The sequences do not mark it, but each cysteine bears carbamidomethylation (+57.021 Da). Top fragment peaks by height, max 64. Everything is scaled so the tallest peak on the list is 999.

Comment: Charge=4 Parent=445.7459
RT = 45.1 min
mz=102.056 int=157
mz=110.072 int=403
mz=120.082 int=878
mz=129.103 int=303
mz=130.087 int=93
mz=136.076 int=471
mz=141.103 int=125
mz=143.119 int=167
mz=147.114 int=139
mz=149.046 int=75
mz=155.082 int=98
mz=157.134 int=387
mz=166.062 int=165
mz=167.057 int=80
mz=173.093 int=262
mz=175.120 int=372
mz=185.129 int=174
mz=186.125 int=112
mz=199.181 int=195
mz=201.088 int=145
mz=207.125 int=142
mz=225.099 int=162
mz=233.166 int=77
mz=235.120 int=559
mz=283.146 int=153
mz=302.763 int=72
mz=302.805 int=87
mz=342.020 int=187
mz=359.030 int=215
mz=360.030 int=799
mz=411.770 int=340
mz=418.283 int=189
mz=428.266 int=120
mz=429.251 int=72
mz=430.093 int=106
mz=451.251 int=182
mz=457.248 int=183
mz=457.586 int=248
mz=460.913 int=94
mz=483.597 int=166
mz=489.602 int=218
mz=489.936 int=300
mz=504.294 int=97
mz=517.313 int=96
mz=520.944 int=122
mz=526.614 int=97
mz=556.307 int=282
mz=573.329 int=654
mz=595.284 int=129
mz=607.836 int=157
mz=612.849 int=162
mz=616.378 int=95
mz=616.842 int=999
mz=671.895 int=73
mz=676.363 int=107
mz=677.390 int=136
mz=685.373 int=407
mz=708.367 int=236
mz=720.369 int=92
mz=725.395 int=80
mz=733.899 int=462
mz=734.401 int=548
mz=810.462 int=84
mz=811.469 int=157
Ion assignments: imm. E 102.06, imm. H 110.07, imm. F 120.08, a2 157.13, y1 175.12, b2 185.13, y11^3 457.25, y11^3 iso1 457.59, y12^3 489.60, y12^3 iso1 489.94, y4 517.31, y9^2 573.33, y10-H2O^2 607.84, y10^2 616.84, y11-H2O^2 676.36, y11^2 685.37, y12-NH3^2 725.40, y12^2 733.90, y12^2 iso1 734.40
Proposed sequence: LAEPHSPFRVELQTR (0.99)
Modifications: none | Calculated mass: 1778.9428 Da | Bond coverage: 7 of 14 | Precursor neutral mass: 1778.954 Da

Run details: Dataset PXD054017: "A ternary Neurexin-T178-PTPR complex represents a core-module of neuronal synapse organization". The study covers Mus musculus and Rattus norvegicus. Proteolytic enzyme: trypsin. How were the ions fragmented? By HCD.